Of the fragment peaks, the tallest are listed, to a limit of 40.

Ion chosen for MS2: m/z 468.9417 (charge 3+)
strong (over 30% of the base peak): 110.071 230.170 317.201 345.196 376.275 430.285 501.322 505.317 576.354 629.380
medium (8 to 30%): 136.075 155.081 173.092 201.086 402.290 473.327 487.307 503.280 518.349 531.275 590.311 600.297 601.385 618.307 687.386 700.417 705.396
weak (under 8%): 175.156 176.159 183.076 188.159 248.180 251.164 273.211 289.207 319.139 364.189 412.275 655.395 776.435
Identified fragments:
m/z 501.322: b3
m/z 430.285: b2
m/z 376.275: y1
m/z 629.380: b4
m/z 230.170: whole tag
m/z 576.354: y3
m/z 505.317: y2
m/z 317.201: b1
m/z 402.290: a2
m/z 700.417: b5
m/z 601.385: a4
m/z 487.307: y2-H2O
m/z 173.092: internal AE-CO
m/z 201.086: internal AE
m/z 473.327: a3
m/z 705.396: y4
m/z 687.386: y4-H2O
m/z 289.207: a1
m/z 183.076: internal AE-H2O
m/z 412.275: b2-H2O
m/z 776.435: y5
Candidates, best first:
1. [TMT6plex]-SLAQAEAEK[TMT6plex] | firm, 99%
Mods: a TMT 6/10/11-plex tag on the N-terminus and a TMT 6/10/11-plex tag on K9; Formula: C55[13C]8H107N13[15N]2O20; Theoretical neutral mass: 1403.8026 Da; Precursor error: +0.5 ppm; Matched intensity: 67%; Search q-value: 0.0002; Protein: Plectin (PLEC, Q15149); Protein positions: 1793-1801; Organism: Homo sapiens

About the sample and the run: The sample was sourced from Homo sapiens. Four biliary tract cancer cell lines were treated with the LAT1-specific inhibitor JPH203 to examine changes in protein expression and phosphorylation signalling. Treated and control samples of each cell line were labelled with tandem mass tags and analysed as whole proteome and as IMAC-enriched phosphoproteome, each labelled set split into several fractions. Digestion protease: trypsin. Data were collected on Q Exactive.